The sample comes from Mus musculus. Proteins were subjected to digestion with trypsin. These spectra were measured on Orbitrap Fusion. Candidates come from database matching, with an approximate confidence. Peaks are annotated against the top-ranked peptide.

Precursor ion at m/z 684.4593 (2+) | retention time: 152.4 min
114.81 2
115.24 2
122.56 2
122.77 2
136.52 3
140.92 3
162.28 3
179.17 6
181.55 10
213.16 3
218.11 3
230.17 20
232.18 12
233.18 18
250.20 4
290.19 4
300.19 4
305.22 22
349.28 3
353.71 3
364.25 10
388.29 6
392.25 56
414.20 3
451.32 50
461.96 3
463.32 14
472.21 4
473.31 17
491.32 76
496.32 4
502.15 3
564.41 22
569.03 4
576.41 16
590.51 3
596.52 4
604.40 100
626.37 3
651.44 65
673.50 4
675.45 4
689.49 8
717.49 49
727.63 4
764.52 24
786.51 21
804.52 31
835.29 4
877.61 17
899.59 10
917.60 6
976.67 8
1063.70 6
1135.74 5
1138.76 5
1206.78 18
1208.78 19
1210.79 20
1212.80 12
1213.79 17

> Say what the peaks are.
VL internal	213.16
whole tag	305.22
a_1	364.25
b_1	392.25
y_1	451.32
a_2	463.32
b_2-H2O	473.31
b_2	491.32
y_2	564.41
a_3	576.41
b_3	604.40
y_3	651.44
p-H2O^2+	675.45
a_4	689.49
b_4	717.49
y_4	764.52
b_5-H2O	786.51
b_5	804.52
y_5	877.61
b_6-H2O	899.59
b_6	917.60
y_6	976.67

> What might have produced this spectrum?
#1 [+304.2071]-SVLISLK[+304.2071] 0.98

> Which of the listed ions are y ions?
y1, y2, y3, y4, y5 and y6.